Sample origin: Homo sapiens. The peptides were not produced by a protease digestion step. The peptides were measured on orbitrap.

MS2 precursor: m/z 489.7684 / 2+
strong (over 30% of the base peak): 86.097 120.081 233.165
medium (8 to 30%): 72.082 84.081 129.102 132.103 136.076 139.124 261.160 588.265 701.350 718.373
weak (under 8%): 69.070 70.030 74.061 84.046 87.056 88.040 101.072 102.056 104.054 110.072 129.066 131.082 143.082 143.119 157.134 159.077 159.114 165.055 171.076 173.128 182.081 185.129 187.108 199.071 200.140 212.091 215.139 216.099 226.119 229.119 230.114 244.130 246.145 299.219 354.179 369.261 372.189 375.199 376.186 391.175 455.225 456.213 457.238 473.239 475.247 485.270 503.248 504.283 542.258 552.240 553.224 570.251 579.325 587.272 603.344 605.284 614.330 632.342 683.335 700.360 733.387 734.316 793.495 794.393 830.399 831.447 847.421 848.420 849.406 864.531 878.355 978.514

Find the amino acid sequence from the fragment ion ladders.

The precursor is at m/z 489.7684, its charge is 2+, and its neutral mass is 977.522 Da.

Starting from water plus a proton (19.018), the y series reads from the C-terminus:
y1 132.103: +113.085 = L/I
y2 246.145: +114.042 = N
y4 475.247: +229.102 = a gap that could be Q + T
y5 603.344: +128.097 = K
y6 718.373: +115.029 = D
y7 831.447: +113.074 = L/I
From the end of the y ladder to the whole peptide (MH+): 147.08 = F

b series, N-terminal end first, starting from the mass of a proton (1.007):
b2 261.160: +260.153 = a gap that could be F + L/I
b3 376.186: +115.026 = D
b4 504.283: +128.097 = K
b5 632.342: +128.059 = Q
b6 733.387: +101.045 = T
b7 847.421: +114.034 = N
Mass difference, last b ion to MH+ minus H2O: 113.10 = L/I

FIDKQTNL is the matched peptide, and its calculated mass is 977.518 Da. The steps do not tell L from I, so the letters chosen there are not shown by the ladders.

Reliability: near certain
Peak annotations:
132.103  y1
246.145  y2
475.247  y4
603.344  y5
718.373  y6
831.447  y7
261.160  b2
376.186  b3
504.283  b4
632.342  b5
733.387  b6
847.421  b7
229.119  y2-NH3
457.238  y4-H2O
700.360  y6-H2O
701.350  y6-NH3
244.130  b4-NH3++
614.330  b5-H2O
830.399  b7-NH3
233.165  a2
216.099  internal TN
230.114  internal QT
372.189  internal DKQ
473.239  internal DKQT
485.270  internal IDKQ
74.061  T immonium
84.046  Q-NH3 immonium
84.081  K-NH3 immonium
86.097  L/I immonium
87.056  N immonium
88.040  D immonium
101.072  Q immonium
120.081  F immonium